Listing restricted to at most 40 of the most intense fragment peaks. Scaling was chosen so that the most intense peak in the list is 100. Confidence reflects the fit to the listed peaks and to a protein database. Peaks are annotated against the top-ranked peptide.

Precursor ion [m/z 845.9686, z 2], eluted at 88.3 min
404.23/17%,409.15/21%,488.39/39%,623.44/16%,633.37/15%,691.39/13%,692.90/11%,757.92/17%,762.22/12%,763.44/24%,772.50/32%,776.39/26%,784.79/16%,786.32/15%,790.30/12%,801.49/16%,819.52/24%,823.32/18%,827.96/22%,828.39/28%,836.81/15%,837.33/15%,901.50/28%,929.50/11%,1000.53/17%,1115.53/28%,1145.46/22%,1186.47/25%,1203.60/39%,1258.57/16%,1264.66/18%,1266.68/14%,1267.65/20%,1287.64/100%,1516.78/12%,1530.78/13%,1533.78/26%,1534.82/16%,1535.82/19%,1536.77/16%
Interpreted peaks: y4 = 488.39, y8 = 929.50, y10 = 1145.46, y11 = 1258.57, b3 = 633.37, b4 = 762.22, b8 = 1203.60, b11 = 1516.78, b8-NH3 = 1186.47, p-H2O²⁺ = 836.81
Potential peptides:
#1 [+304.2071]-QLSEIVNDLAER, 0.99
Calculated mass: 1689.9222 Da
Precursor mass error: +0.3 ppm
From protein: DNA-directed RNA polymerase subunit beta' (rpoC, A0ABY3WDV2)
Order taken from the database: I5-D8, L9-E11

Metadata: Organism of origin: Streptomyces formicae. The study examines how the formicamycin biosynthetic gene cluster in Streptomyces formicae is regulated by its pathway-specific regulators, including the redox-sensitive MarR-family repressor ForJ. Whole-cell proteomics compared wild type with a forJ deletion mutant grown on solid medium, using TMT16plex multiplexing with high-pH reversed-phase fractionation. Sample conditions: material: whole-cell biomass; medium: SFM agar; time: 5 days growth. Protease used: trypsin. Fragmentation: CID; instrument: Orbitrap Eclipse. Fragment masses are of low resolution, good to about 0.5 m/z.